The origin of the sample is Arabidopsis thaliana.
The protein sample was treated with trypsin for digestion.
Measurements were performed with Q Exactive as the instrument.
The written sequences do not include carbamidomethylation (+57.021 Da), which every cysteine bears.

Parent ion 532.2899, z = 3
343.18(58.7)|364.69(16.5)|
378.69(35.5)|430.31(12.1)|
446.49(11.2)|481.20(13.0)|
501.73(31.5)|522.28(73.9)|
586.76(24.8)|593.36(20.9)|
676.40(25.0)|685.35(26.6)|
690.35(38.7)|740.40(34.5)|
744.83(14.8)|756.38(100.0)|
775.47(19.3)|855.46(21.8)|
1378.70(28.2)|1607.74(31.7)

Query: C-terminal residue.
That is lysine (K).

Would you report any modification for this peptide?
Yes, the following: oxidation on M8.

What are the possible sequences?
IRHDYAVM(+15.99)YVALK
Estimated probability: 0.99
Alternatives: none in contention

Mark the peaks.
b5++ 343.18
b6++ 378.69
y4 430.31
b4 522.28
y5 593.36
y6-CH4SO 676.40
b5 685.35
y6 740.40
b6 756.38
y7-CH4SO 775.47
b7 855.46